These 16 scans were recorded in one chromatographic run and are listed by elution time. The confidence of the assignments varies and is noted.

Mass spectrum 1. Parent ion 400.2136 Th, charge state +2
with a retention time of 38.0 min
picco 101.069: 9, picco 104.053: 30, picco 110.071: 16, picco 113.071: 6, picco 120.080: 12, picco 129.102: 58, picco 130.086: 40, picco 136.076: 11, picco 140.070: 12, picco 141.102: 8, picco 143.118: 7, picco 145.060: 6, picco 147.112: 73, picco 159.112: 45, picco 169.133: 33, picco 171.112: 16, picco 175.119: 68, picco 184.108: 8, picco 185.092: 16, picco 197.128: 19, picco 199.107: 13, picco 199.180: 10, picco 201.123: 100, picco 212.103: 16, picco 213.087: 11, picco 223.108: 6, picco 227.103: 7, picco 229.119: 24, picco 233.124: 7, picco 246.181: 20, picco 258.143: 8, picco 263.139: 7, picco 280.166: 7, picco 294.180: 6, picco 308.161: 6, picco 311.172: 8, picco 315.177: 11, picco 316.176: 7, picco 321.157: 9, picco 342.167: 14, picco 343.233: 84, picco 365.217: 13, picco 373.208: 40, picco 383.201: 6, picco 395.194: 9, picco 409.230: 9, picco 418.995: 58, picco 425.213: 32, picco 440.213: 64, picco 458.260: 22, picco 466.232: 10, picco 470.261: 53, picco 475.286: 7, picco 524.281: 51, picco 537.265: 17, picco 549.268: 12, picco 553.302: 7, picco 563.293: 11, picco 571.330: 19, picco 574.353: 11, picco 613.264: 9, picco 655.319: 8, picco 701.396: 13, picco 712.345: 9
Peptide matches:
  DLTPPEK	80%
Ions assigned:
* 129.102 = y1-H2O+
* 130.086 = y1-NH3+
* 147.112 = y1+
* 201.123 = a2+
* 229.119 = b2+
* 258.143 = y2-H2O+
* 373.208 = y3+
* 470.261 = y4+
* 553.302 = y5-H2O+
Probable second peptide in the scan: SGMVSYR (2+), giving b2+ 145.060, y1+ 175.119, y3+ 425.213, y4+ 524.281, y5+ 655.319, y6+ 712.345

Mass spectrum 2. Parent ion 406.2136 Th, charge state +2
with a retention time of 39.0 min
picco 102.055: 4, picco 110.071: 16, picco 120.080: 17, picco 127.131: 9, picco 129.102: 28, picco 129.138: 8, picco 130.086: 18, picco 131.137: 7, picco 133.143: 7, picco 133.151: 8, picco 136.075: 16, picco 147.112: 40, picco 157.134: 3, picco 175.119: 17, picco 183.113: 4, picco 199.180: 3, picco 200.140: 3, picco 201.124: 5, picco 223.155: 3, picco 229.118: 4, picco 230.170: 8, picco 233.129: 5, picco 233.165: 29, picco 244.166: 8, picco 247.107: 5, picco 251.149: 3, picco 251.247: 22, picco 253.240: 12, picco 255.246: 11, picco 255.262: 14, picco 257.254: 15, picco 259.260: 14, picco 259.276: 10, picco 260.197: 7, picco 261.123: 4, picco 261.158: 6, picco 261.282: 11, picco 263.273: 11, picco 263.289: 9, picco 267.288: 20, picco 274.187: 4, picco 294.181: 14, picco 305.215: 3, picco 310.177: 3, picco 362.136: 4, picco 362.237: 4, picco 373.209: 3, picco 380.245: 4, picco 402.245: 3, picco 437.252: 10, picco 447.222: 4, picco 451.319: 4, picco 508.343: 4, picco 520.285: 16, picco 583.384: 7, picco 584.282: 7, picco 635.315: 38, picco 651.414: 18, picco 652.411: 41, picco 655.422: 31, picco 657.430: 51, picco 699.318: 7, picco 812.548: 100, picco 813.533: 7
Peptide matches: no peptide assigned

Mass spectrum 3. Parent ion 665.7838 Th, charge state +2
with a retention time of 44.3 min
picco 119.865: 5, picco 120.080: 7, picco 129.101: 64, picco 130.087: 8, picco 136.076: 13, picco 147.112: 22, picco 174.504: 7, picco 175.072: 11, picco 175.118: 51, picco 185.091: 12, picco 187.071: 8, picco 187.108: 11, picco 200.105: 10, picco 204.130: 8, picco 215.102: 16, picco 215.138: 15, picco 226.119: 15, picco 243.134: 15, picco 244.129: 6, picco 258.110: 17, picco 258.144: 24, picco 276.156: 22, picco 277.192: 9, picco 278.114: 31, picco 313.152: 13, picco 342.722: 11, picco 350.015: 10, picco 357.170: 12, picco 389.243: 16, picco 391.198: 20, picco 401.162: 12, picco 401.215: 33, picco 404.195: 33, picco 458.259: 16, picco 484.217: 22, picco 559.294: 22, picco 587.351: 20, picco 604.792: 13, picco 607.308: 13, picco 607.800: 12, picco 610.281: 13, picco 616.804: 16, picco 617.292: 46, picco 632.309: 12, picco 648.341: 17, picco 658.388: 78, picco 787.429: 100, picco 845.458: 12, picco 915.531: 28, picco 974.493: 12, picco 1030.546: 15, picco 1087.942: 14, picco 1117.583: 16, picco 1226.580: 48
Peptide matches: no confident match

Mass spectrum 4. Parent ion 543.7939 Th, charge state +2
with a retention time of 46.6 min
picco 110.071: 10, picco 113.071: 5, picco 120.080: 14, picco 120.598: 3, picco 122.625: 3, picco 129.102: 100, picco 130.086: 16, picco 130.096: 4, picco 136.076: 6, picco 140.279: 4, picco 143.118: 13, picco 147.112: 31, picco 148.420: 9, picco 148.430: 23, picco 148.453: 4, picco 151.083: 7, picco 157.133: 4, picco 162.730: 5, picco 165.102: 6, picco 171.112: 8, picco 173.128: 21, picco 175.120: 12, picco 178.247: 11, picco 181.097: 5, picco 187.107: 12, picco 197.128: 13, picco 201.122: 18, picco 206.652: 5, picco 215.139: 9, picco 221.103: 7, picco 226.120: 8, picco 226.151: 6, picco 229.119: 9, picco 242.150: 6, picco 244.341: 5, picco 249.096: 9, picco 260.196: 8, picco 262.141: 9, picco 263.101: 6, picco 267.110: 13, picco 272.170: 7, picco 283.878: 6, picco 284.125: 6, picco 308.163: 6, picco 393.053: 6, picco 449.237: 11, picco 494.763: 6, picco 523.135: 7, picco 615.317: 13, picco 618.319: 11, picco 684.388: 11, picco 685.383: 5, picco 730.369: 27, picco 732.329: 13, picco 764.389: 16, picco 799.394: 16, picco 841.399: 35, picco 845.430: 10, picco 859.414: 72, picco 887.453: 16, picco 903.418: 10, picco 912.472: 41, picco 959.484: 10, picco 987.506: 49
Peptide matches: unassigned

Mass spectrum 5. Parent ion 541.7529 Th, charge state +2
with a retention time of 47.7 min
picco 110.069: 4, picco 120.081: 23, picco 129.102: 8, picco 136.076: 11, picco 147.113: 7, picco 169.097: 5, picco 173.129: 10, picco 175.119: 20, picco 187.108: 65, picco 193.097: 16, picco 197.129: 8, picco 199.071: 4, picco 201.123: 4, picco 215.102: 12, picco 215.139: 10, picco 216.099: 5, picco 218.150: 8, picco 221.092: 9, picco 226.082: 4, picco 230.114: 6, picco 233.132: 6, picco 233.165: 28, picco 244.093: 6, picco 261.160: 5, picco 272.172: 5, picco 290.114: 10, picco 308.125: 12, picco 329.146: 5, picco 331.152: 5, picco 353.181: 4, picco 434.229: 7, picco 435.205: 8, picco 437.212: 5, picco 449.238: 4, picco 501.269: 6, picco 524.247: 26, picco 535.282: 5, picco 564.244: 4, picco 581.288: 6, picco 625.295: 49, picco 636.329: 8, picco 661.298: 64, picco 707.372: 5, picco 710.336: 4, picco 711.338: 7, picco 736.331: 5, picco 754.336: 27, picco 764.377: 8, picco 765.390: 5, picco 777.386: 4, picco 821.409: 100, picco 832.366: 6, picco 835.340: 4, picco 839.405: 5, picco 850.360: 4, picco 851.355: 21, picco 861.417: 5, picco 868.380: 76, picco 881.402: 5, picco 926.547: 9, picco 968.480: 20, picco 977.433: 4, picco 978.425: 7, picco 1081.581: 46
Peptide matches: not identified
Several fragments fit a peptide of similar m/z: LFGGATTATSR (2+), giving y1+ 175.119, b2+ 261.160, y5+ 535.282, y6+ 636.329, y7+ 707.372, y9+ 821.409, y10+ 968.480

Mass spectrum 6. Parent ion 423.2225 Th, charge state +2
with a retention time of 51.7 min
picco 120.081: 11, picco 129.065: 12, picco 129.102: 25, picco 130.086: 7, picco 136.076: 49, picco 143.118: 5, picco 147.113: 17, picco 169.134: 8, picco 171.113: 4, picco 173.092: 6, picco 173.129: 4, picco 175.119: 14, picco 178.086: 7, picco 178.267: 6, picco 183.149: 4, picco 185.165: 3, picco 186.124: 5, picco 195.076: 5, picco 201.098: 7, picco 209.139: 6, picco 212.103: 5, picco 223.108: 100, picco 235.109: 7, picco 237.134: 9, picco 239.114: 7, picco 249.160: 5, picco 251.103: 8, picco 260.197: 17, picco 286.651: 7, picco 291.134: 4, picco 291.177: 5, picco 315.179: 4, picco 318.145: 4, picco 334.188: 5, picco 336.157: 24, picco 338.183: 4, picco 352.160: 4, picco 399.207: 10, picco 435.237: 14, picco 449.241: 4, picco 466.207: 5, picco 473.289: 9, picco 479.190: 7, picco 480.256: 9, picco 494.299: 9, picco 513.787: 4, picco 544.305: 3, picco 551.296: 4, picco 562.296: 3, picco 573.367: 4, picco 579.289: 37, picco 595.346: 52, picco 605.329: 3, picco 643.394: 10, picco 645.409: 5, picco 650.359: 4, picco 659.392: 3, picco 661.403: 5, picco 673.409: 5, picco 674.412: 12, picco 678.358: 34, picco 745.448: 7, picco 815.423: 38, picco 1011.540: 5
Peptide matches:
  SYTAYLK	55%
Ions assigned:
* 129.102 = y1-H2O+
* 130.086 = y1-NH3+
* 136.076 = immonium Y
* 147.113 = y1+
* 223.108 = a2+
* 251.103 = b2+
* 260.197 = y2+
* 318.145 = int. YTA-H2O
* 336.157 = int. YTA
* 449.241 = int. TAYL
* 494.299 = y4+
* 595.346 = y5+

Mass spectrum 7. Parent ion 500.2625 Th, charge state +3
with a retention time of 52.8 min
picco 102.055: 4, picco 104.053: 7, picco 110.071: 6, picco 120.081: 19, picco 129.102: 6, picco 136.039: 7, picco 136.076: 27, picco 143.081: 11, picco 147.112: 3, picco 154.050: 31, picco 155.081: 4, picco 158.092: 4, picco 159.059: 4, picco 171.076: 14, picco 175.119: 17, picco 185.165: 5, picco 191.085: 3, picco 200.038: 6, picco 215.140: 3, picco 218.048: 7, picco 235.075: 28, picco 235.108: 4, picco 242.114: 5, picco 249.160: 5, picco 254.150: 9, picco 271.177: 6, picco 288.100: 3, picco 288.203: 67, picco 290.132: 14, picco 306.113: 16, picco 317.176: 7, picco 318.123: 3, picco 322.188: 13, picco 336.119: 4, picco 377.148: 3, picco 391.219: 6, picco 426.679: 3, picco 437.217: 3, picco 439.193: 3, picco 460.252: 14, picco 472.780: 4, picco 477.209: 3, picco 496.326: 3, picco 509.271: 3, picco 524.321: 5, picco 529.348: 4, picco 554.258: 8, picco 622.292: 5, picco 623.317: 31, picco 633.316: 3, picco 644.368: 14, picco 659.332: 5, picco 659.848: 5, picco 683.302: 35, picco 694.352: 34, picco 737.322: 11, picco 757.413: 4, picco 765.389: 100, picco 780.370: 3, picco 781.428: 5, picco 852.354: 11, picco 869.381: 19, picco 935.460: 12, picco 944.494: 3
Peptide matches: unknown

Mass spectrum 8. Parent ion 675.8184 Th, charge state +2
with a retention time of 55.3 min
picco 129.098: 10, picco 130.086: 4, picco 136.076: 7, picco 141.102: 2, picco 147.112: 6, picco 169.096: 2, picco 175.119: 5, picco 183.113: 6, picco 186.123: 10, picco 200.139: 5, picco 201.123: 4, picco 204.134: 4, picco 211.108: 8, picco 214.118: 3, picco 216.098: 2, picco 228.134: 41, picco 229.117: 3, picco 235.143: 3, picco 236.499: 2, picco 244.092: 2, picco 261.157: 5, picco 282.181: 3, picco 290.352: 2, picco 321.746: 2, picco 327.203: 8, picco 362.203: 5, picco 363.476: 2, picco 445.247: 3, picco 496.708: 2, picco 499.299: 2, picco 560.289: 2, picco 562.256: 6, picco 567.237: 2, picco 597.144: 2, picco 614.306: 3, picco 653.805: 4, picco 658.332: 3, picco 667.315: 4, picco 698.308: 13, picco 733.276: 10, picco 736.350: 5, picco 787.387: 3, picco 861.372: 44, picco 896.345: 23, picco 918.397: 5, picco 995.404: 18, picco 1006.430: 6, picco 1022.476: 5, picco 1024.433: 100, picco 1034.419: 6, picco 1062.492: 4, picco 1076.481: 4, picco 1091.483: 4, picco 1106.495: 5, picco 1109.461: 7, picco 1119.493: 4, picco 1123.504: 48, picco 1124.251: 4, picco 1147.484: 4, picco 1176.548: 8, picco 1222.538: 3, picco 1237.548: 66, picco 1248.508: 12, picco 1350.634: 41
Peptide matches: not identified

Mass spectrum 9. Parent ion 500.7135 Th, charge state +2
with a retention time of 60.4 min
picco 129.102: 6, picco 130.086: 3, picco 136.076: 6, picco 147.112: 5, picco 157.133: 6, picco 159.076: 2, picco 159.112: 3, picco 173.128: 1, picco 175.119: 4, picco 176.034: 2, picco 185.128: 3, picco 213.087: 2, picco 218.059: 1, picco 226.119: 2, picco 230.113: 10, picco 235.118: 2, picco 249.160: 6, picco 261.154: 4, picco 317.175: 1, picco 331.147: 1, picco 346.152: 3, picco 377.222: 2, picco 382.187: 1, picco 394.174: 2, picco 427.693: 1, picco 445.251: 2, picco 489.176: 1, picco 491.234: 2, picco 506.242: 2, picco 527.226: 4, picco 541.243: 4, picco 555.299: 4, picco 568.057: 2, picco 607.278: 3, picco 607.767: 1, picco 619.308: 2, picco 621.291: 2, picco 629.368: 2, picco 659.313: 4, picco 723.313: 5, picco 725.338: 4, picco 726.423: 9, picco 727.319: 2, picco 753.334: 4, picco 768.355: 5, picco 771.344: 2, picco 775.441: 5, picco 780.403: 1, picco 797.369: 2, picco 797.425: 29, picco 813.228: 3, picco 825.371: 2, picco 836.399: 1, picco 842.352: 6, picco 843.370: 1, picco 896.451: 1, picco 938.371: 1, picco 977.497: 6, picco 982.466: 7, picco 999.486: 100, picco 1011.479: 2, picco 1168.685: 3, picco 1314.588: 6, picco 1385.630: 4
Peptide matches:
  SADWFC(cam)SK	85%
Modified residues: carbamidomethylation on C6
Theoretical neutral mass: 999.4120 Da
Precursor error: +0.4 ppm
Intensity explained: 9%
Ions assigned:
* 129.102 = y1-H2O+
* 130.086 = y1-NH3+
* 147.112 = y1+
* 159.076 = b2+
* 394.174 = y3+
* 541.243 = y4+
* 727.319 = y5+
* 842.352 = y6+
Probable second peptide in the scan: LATSDDKFEDVMK (3+), giving b2+ 185.128, y3+ 377.222, y5+ 621.291, y6+ 768.355, y7+ 896.451, y8+ 1011.479, y11+ 1314.588, y12+ 1385.630

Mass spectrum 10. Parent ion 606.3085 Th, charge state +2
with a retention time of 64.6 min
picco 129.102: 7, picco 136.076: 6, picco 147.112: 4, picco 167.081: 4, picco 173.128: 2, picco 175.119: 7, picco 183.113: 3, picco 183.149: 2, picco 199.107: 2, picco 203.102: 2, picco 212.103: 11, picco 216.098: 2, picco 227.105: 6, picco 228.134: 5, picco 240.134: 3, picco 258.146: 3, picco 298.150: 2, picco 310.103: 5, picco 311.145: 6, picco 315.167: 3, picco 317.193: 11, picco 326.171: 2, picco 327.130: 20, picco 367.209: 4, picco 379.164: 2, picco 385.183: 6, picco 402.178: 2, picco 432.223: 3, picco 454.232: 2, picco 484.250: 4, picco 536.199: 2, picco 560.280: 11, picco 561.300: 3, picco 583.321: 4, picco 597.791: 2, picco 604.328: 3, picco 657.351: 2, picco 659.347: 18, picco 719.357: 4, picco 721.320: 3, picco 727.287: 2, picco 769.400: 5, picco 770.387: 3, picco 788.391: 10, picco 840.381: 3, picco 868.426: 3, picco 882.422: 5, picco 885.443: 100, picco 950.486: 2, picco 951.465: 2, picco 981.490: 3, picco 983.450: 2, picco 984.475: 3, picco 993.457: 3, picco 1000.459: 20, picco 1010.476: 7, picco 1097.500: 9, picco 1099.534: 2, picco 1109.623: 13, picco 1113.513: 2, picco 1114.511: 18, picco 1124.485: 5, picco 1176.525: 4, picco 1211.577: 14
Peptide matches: unidentified
Several fragments fit a peptide of similar m/z: KPTVKPELTDM(ox)GVQYDTGDLAK (4+), giving y1+ 147.112, y6+ 604.328, y7+ 719.357, y8+ 882.422, y9+ 1010.476, b10+ 1109.623

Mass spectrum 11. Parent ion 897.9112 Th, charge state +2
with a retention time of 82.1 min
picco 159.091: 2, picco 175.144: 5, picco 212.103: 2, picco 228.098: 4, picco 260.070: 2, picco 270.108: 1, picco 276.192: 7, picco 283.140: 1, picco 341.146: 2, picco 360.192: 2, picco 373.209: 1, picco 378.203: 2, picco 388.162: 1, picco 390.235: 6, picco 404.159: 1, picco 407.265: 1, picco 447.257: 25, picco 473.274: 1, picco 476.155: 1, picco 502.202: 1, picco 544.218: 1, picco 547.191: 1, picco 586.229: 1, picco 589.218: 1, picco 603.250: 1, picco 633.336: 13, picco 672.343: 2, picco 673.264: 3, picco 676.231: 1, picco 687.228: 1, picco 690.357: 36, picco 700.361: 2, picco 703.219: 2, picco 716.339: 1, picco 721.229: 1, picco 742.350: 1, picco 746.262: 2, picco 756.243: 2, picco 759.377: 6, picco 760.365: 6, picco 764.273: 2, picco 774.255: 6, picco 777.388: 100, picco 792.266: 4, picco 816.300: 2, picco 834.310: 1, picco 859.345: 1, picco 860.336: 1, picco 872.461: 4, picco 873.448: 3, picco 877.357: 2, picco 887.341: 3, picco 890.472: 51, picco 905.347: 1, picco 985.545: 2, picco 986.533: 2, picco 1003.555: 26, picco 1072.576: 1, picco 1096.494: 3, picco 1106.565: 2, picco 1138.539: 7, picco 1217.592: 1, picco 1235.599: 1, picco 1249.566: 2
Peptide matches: unknown

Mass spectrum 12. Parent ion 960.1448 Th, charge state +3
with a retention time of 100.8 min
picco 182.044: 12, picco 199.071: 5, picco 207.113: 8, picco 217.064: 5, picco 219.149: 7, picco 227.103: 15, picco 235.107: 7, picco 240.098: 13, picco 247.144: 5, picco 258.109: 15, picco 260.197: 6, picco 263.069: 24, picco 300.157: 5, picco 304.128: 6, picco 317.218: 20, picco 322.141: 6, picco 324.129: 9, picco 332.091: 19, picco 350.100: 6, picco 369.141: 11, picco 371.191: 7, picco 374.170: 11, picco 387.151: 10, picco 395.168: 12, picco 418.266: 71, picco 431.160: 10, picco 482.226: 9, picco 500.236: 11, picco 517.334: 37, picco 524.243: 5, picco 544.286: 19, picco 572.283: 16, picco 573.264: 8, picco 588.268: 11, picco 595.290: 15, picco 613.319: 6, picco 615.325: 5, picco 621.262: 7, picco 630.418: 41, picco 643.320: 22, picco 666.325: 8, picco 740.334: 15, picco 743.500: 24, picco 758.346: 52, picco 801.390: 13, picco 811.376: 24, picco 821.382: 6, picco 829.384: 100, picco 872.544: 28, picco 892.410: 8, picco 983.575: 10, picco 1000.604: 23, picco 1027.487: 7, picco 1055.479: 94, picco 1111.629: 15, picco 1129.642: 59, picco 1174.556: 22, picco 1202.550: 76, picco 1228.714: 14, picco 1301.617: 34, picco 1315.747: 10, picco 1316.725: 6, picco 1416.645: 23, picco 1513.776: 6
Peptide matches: not identified

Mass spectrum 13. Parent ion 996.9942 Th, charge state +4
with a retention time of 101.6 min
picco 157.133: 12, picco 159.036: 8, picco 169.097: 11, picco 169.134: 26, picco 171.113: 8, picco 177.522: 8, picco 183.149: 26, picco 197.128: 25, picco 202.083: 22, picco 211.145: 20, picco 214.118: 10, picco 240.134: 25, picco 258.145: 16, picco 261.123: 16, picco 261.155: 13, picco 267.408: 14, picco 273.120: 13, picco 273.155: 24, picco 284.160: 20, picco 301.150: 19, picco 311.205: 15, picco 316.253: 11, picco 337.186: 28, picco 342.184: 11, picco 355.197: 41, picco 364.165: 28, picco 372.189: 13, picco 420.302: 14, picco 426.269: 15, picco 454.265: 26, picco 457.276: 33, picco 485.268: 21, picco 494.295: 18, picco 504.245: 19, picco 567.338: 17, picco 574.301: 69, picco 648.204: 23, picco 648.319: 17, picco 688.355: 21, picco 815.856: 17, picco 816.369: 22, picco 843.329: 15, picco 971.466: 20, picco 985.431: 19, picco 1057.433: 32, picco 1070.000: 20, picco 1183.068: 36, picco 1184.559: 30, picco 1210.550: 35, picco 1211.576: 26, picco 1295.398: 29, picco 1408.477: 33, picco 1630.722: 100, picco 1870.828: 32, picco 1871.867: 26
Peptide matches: unidentified

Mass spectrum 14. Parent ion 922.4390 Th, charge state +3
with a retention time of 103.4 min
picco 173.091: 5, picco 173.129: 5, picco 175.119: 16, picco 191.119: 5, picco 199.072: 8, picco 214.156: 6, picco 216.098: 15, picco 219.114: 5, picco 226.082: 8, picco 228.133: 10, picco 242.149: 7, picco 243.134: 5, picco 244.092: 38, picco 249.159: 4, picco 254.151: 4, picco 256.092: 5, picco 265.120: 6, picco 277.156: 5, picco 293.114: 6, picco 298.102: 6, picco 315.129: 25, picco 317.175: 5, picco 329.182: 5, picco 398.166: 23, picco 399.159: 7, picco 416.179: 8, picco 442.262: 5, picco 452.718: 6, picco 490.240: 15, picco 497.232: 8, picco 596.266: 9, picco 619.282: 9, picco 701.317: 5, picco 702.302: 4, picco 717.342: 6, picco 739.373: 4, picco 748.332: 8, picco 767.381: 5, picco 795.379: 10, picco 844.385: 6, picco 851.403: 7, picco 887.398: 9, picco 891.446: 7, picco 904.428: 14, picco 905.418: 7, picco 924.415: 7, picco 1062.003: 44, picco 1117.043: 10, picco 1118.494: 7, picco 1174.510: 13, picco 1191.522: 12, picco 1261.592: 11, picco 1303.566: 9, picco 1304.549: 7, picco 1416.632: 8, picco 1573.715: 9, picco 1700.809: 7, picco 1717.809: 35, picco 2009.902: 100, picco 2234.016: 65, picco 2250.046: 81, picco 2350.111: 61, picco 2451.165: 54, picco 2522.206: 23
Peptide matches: no reliable match

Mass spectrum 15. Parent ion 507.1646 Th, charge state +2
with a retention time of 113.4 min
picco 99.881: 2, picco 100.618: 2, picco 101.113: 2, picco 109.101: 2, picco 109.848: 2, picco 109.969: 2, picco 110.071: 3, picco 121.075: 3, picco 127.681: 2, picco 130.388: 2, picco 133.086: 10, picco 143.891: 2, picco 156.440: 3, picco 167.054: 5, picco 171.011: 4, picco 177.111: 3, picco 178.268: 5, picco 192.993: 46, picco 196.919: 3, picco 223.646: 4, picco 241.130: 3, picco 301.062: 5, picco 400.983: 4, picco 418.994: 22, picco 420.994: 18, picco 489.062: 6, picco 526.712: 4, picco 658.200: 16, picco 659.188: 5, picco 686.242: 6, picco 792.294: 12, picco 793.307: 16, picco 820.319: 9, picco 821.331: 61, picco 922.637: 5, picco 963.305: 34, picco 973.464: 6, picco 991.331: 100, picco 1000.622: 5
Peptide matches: no reliable match

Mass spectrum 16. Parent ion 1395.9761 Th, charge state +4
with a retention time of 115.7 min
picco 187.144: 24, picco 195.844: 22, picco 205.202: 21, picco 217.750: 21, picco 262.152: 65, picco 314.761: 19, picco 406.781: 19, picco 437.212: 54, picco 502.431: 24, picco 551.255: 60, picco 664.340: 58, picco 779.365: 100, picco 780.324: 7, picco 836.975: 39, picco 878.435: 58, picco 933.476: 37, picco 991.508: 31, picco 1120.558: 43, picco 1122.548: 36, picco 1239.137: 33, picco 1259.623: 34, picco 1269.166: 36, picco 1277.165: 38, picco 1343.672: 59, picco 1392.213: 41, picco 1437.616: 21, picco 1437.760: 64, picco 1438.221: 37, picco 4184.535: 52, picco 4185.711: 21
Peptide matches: no confident match

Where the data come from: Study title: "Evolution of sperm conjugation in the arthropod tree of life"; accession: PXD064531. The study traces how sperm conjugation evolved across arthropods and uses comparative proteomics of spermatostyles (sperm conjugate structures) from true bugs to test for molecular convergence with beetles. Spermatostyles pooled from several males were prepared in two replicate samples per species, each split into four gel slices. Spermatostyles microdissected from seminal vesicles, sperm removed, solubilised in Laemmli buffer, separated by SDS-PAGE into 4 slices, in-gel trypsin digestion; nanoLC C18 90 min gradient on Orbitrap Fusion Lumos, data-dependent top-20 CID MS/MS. Conditions of this sample: organism: Cuerna striata; material: spermatostyles (pooled from several males); extract: SDS-PAGE gel slice, in-gel tryptic digest; fraction: gel slice 3. The proteins were cleaved with trypsin. Acquired on Orbitrap Fusion Lumos.